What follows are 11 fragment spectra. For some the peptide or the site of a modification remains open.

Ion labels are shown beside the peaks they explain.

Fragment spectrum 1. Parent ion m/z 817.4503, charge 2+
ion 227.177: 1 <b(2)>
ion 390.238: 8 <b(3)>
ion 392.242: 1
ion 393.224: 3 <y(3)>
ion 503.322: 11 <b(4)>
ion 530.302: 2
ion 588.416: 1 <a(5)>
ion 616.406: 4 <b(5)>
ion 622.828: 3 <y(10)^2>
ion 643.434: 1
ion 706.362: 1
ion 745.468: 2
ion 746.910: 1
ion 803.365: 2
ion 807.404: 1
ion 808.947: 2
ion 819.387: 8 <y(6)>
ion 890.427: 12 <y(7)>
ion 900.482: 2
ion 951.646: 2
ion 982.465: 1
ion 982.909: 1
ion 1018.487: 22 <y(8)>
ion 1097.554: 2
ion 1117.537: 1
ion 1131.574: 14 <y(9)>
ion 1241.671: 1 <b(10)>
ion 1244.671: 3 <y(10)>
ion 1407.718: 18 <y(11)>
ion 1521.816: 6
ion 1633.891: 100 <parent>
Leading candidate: ILYLIQAW[+31.9898]AHAFR (85%)
Chemical formula: C79H116N20O18
Explained intensity: 88%
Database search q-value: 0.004
Protein: Hepatocyte growth factor-regulated tyrosine kinase substrate (Hgs, Q99LI8)
Position in protein: 108-120
Neutral mass: 1632.886 Da

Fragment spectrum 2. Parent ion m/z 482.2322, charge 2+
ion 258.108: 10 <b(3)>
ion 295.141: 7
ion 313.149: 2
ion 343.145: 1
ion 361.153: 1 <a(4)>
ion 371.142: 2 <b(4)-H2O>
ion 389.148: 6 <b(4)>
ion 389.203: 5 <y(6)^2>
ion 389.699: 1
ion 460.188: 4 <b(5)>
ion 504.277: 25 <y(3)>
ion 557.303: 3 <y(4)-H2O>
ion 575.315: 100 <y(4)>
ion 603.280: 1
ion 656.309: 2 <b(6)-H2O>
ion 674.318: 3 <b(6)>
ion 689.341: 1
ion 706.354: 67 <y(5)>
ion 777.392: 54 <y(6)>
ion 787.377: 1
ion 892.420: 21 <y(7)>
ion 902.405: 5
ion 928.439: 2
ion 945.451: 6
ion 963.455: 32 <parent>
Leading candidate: ADAMAK[+86.0368]DR (90%)
Chemical formula: C38H66N12O15S
Explained intensity: 92%
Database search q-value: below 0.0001
Protein: Moesin (Msn, P26041)
Position in protein: 496-503
Neutral mass: 962.450 Da

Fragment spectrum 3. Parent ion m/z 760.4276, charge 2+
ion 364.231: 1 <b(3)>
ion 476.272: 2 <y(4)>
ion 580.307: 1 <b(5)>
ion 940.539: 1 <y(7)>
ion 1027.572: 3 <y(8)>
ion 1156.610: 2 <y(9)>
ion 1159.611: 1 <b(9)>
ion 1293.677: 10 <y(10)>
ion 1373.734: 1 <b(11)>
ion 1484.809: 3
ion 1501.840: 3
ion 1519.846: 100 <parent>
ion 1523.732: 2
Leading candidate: LLHESHLK[+86.0368]DLTK (85%)
Chemical formula: C68H114N18O21
Explained intensity: 94%
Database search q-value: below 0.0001
Protein: Anoctamin-6 (Ano6, Q6P9J9)
Position in protein: 878-889
Neutral mass: 1518.841 Da

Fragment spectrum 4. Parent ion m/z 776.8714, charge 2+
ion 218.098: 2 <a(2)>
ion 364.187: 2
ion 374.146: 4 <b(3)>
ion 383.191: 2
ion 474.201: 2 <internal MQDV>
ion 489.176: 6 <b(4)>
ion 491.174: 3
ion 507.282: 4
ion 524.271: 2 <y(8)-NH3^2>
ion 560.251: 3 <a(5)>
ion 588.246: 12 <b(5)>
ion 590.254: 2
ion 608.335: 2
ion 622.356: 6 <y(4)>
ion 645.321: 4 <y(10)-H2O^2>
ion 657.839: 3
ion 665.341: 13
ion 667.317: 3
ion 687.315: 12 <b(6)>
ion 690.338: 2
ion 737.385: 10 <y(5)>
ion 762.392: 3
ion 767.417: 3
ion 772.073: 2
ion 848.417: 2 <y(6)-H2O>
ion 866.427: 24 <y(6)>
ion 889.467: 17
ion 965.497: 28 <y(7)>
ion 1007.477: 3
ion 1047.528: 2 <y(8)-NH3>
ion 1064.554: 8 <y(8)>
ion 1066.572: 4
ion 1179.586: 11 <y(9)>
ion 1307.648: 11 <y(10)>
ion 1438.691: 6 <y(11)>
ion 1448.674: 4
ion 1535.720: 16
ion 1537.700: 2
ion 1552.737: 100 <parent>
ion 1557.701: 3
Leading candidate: NMQDVVEDFK[+86.0368]NK (85%); alternatively NMQDVVEDFKNK[+86.0368] (5%)
The peaks do not settle the modification site.
Chemical formula: C66H105N17O24S
Explained intensity: 73%
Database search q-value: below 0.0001
Protein: Keratin, type II cytoskeletal 7 (Krt7, Q9DCV7)
Position in protein: 162-173
Neutral mass: 1551.728 Da

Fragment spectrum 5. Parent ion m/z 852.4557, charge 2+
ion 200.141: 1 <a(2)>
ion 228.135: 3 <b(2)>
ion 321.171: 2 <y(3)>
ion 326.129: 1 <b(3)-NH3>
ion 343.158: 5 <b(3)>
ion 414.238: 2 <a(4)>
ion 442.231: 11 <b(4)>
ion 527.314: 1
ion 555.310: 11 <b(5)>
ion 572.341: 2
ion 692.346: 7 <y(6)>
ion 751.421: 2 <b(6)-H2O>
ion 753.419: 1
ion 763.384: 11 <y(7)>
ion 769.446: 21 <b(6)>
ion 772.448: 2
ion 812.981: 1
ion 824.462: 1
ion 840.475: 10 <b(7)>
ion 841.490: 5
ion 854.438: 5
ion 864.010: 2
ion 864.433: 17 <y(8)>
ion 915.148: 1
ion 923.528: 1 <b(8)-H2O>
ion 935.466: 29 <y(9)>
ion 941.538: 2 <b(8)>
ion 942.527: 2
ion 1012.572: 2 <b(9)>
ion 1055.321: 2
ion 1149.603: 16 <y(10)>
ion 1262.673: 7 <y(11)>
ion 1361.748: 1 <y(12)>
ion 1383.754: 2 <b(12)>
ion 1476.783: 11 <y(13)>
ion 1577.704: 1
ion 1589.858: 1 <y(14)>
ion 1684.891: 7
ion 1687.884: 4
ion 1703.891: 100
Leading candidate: NIDVLK[+86.0368]ATAEEISSK (90%)
Chemical formula: C73H126N18O28
Explained intensity: 56%
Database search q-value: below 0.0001
Protein: 2,4-dienoyl-CoA reductase [(3E)-enoyl-CoA-producing], mitochondrial (Decr1, Q9CQ62)
Position in protein: 92-106
Neutral mass: 1702.897 Da

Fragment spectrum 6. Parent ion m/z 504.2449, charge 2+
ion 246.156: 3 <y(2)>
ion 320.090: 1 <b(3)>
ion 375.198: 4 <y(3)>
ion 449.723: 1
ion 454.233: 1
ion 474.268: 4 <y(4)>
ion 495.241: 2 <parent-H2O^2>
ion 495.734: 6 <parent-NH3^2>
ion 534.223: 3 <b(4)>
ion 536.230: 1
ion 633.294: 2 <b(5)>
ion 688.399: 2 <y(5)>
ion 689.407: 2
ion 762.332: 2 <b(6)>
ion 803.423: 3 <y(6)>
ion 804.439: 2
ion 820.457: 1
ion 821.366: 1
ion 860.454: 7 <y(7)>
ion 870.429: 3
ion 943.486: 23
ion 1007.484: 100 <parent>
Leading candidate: M[+15.9949]GDK[+86.0368]VEAR (90%)
Chemical formula: C40H70N12O16S
Explained intensity: 79%
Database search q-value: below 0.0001
Neutral mass: 1006.475 Da

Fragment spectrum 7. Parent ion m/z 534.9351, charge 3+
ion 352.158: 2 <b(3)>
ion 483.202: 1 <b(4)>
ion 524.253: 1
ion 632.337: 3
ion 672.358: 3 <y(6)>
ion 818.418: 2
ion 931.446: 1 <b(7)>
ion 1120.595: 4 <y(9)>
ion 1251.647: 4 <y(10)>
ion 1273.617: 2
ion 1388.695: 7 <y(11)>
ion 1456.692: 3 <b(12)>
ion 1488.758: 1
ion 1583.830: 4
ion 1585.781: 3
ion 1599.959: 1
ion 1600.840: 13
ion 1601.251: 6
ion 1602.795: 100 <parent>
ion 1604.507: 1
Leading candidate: DVHMPK[+86.0368]HPELADK (35%)
Neutral mass: 1601.783 Da

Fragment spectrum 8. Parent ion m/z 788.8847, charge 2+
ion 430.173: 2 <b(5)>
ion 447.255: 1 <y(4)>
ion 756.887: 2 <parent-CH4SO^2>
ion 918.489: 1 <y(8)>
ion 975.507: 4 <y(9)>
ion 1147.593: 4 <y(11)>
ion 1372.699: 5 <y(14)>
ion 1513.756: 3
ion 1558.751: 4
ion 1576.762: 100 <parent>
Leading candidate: M[+15.9949]GPGATAGGAEK[+86.0368]SNVK (35%)
Neutral mass: 1575.755 Da

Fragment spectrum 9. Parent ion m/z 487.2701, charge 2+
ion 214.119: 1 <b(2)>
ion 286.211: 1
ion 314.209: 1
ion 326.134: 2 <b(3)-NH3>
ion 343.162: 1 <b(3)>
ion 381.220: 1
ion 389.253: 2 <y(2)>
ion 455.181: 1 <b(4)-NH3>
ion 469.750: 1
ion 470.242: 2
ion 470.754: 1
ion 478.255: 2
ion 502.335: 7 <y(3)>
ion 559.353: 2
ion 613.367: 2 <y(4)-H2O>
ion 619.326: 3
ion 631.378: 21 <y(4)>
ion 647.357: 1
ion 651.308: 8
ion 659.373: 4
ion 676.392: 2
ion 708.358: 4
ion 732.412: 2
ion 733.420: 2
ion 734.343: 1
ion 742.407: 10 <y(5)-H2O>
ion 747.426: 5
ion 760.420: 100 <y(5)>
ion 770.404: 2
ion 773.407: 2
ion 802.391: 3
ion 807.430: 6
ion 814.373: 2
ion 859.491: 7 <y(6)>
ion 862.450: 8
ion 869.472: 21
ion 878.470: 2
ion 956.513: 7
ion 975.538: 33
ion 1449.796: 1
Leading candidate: NVEELK[+86.0368]R (90%)
Chemical formula: C41H72N12O15
Explained intensity: 54%
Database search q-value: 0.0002
Protein: Laminin subunit beta-1 (Lamb1, P02469)
Position in protein: 1654-1660
Neutral mass: 972.526 Da

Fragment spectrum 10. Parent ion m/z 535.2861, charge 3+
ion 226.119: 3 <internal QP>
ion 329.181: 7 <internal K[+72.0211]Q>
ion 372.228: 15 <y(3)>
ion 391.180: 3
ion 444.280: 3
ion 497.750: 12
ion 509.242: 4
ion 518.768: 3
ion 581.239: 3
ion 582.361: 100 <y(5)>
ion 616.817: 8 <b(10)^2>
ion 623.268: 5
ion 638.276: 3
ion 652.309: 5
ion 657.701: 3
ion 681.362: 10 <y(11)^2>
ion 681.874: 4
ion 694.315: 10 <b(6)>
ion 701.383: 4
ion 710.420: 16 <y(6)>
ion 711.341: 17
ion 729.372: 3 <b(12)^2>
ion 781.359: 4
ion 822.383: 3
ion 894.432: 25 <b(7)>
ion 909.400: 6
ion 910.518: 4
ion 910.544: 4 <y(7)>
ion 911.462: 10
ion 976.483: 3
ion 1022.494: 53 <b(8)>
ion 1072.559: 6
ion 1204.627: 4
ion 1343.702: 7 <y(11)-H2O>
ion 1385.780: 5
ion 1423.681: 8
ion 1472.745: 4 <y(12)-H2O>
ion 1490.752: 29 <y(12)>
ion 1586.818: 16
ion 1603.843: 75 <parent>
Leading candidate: IEEHNAK[+72.0211]QPLPQK (75%)
Neutral mass: 1602.836 Da

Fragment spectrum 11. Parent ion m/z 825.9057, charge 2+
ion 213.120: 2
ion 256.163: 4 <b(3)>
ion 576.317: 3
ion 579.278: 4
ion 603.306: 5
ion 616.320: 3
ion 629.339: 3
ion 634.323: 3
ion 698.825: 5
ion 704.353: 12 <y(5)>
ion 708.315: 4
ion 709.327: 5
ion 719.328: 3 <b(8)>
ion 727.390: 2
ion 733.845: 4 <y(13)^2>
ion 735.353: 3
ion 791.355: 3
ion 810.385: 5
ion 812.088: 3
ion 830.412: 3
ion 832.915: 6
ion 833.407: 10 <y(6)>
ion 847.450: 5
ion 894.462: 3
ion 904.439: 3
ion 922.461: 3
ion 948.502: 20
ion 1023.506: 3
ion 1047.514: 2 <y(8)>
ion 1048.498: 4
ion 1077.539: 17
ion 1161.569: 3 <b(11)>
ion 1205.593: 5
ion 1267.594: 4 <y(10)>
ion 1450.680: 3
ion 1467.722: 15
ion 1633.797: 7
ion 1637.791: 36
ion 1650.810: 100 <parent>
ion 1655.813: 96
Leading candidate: ALAAGGYDVEK[+86.0368]NNSR (40%)
Neutral mass: 1649.797 Da

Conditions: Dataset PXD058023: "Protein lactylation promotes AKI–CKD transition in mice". The biological material was derived from Mus musculus. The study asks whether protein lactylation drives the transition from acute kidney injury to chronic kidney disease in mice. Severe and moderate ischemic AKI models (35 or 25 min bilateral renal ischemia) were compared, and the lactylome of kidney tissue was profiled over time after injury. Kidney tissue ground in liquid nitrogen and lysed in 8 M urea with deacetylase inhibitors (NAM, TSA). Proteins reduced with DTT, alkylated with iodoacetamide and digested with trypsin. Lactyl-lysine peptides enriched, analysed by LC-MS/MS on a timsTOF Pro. Protein cleavage by trypsin. The measurements were made on timsTOF Pro. Where isotope peaks gave a fragment's charge, it was converted to its singly charged m/z.